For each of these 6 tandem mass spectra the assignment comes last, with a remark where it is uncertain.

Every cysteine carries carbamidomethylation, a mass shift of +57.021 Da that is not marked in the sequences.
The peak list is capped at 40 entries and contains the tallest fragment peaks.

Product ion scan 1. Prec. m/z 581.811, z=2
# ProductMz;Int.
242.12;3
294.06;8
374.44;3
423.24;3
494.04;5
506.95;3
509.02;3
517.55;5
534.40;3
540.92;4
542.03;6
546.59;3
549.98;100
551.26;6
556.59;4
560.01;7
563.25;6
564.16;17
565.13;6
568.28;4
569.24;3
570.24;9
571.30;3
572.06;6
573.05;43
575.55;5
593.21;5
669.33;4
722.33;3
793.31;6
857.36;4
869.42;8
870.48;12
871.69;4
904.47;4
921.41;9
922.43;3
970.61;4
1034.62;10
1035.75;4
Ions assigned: 294.06 = y2, 494.04 = y4, 593.21 = y5, 793.31 = y7, 921.41 = y8, 1034.62 = y9, 242.12 = b2, 570.24 = b5, 669.33 = b6, 869.42 = b8, 573.05 = parent-H2O^2+, 571.30 = b5 isotope, 922.43 = y8 isotope, 1035.75 = y9 isotope
Ranked matches:
1. KLQAEVAEM[Oxidation]K	99%
Chemical formula: C49H87N13O17S | Cleavages seen: 6 of 9 | Protein's organism: Mus musculus

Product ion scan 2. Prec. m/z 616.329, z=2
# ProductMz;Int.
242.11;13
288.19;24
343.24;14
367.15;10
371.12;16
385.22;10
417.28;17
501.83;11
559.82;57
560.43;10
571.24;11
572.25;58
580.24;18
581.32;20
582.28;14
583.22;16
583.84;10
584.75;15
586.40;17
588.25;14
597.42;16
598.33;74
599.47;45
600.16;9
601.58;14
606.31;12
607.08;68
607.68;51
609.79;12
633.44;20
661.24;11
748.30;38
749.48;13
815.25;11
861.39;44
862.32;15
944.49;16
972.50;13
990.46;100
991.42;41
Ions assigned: 288.19 = y2, 417.28 = y3, 661.24 = y5, 748.30 = y6, 861.39 = y7, 990.46 = y8, 559.82 = y9^2+, 242.11 = b2, 371.12 = b3, 571.24 = b5, 815.25 = b7, 944.49 = b8, 343.24 = a3, 607.08 = parent-H2O^2+, 749.48 = y6 isotope, 862.32 = y7 isotope, 991.42 = y8 isotope
Ranked matches:
1. IKELSEDEIR	99%
Chemical formula: C52H90N14O20 | Cleavages seen: 7 of 9 | Protein's organism: Mus musculus

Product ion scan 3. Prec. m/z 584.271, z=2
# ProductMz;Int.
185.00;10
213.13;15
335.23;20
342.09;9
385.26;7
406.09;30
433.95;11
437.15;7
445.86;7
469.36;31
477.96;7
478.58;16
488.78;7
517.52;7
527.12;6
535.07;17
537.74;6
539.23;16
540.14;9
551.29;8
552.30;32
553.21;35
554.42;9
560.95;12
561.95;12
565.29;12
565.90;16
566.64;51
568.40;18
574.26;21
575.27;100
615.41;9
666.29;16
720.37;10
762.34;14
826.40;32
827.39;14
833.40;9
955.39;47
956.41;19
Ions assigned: 335.23 = y2, 406.09 = y3, 553.21 = y4, 666.29 = y5, 826.40 = y6, 955.39 = y7, 213.13 = b2, 342.09 = b3, 615.41 = b5, 762.34 = b6, 833.40 = b7, 469.36 = y7-H2O^2+, 575.27 = parent-H2O^2+, 827.39 = y6 isotope, 956.41 = y7 isotope
Ranked matches:
1. VLECLM[Oxidation]ACR	99%
Chemical formula: C46H82N14O15S3 | Cleavages seen: 6 of 8 | Protein's organism: Mus musculus

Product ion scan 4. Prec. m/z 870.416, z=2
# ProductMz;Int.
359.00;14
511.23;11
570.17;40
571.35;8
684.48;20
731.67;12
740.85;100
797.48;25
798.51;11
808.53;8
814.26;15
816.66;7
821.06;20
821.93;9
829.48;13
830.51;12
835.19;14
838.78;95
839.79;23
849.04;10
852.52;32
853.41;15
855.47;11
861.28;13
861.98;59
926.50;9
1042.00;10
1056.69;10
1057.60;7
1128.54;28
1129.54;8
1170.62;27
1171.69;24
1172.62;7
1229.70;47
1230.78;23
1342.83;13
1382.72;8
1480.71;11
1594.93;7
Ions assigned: 359.00 = y3, 570.17 = y5, 684.48 = y6, 797.48 = y7, 926.50 = y8, 1128.54 = y10, 1229.70 = y11, 1342.83 = y12, 740.85 = y13^2+, 511.23 = b4, 1056.69 = b9, 1170.62 = b10, 814.26 = b7 or y14^2+, 861.28 = parent-H2O^2+, 571.35 = y5 isotope, 798.51 = y7 isotope, 1057.60 = b9 isotope, 1129.54 = y10 isotope, 1171.69 = b10 isotope, 1230.78 = y11 isotope
Ranked matches:
1. LM[Oxidation]HLTSDELNPNPDK	99%
Chemical formula: C73H118N20O27S | Cleavages seen: 9 of 14 | Protein's organism: Mus musculus

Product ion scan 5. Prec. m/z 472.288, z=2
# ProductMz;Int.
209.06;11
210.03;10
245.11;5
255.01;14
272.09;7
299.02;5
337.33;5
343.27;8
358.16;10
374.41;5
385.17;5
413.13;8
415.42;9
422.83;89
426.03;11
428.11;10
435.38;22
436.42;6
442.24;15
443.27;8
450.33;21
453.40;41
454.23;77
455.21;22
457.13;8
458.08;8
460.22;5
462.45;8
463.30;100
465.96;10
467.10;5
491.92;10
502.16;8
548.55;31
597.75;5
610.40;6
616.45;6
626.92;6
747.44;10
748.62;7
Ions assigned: none made
Ranked matches: unidentified

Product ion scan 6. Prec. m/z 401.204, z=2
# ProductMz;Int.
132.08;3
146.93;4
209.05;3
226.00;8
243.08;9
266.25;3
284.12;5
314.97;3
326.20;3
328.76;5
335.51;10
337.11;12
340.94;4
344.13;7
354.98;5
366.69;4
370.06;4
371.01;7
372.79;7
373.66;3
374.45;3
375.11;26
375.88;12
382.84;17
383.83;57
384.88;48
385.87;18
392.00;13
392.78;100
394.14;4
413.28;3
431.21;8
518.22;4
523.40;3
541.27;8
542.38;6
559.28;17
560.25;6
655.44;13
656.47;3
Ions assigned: 284.12 = y2, 431.21 = y3, 559.28 = y4, 337.11 = y5^2+, 372.79 = y6^2+, 243.08 = b3, 518.22 = b5, 541.27 = y4-H2O, 226.00 = b3-NH3, 392.00 = parent-H2O^2+, 560.25 = y4 isotope
Ranked matches:
1. GANKM[Oxidation]HK	90%
Chemical formula: C32H56N12O10S | Cleavages seen: 5 of 6 | Protein's organism: Mus musculus

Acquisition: The origin of the sample is Mus musculus. Proteins were digested with trypsin. MS instrument: Orbitrap Exploris 480 | fragmentation: CID. The fragment scans are low resolution (about ±0.5 m/z).